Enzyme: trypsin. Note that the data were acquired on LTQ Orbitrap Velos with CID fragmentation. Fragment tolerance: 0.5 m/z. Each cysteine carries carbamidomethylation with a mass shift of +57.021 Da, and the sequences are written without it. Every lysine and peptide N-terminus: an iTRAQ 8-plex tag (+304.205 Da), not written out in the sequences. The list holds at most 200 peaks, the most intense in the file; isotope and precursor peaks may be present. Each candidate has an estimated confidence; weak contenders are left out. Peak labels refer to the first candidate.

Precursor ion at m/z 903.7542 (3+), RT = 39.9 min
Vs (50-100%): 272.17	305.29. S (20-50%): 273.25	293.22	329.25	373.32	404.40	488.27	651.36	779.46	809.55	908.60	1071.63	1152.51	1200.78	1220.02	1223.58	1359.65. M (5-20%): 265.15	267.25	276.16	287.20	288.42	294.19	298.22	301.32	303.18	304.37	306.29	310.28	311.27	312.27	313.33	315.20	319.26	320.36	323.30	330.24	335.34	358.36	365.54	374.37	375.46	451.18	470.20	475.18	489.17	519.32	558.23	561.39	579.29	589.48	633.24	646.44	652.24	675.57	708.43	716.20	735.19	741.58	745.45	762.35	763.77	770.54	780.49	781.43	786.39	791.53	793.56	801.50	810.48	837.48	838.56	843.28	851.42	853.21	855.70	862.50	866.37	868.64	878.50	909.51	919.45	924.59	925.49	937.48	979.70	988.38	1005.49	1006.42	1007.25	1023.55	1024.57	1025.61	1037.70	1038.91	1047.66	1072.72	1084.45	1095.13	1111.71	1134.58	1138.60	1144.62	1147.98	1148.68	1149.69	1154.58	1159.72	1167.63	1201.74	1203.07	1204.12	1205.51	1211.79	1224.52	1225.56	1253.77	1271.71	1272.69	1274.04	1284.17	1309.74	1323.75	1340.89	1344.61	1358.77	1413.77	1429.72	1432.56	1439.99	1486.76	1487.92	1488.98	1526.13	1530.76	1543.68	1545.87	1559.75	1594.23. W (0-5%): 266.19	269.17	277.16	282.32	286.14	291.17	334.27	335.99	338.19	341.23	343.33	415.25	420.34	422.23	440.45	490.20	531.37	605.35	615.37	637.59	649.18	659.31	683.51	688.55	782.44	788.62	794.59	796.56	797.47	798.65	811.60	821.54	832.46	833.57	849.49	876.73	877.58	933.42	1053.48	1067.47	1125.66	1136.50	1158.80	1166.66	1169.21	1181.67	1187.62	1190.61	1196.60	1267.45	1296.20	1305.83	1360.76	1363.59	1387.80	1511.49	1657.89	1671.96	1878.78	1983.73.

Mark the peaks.
272.17 y2 +PR, 373.32 y3 +T, 488.27 y4 +D, 651.36 y5 +Y, 1023.55 y8 +QDE, 1152.51 y9 +E, 1223.58 y10 +A, 404.40 b1 +V, 589.48 b3 +GQ, 646.44 b4 +G, 809.55 b5 +Y, 908.60 b6 +V, 1071.63 b7 +Y, 1200.78 b8 +E, 1271.71 b9 +A, 1358.77 b10 +S, 1486.76 b11 +Q, 779.46 b12^2 +A, 762.35 y6-H2O, 1005.49 y8-H2O, 1134.58 y9-H2O, 1144.62 y20-H2O^2, 791.53 b5-H2O, 770.54 b12-H2O^2, 561.39 a3, 374.37 y3 13C, 489.17 y4 13C, 810.48 b5 13C, 909.51 b6 13C, 1024.57 y8 13C, 1072.72 b7 13C, 1201.74 b8 13C, 1224.52 y10 13C, 1272.69 b9 13C, 1487.92 b11 13C

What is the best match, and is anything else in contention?
VGQGYVYEASQAEQDEYDTPR - 0.99

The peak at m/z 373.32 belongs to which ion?
The ion y3 gives the peak at m/z 373.32; it corresponds to the last 3 residues (TPR), charge 1+.

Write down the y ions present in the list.
y2, y3, y4, y5, y8, y9 and y10.